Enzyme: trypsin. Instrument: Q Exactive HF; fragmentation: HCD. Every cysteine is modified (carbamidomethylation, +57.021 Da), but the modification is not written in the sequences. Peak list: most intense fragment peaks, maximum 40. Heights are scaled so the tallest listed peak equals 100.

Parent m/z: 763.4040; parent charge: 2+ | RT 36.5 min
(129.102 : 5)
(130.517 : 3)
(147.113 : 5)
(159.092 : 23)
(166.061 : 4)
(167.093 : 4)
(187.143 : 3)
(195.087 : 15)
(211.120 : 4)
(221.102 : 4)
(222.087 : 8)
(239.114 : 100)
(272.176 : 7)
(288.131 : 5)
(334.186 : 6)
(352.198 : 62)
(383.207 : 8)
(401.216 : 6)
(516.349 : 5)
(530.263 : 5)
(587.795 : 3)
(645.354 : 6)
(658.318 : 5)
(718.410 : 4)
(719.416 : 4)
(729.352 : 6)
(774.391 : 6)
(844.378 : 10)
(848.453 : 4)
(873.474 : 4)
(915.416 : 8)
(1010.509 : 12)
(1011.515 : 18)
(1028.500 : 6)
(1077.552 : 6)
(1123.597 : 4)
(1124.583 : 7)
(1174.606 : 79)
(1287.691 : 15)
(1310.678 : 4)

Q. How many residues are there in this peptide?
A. 14 residues.

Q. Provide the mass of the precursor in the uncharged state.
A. First m/z − 1.00728, then × 2: 1524.793 Da.

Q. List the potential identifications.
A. THLPGFVEQADALK
ID confidence: 99%
Not ruled out: -

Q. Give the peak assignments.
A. 239.11 -> b2; 1174.61 -> y11; 352.20 -> b3; 1287.69 -> y12; 334.19 -> b3-H2O; 401.22 -> internal PGFV; 774.39 -> y7; 1077.55 -> y10; 645.35 -> y6; 129.10 -> y1-H2O; 147.11 -> y1; 530.26 -> internal PGFVE; 658.32 -> internal PGFVEQ; 211.12 -> a2; 221.10 -> b2-H2O; 873.47 -> y8

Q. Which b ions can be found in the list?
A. b2 and b3.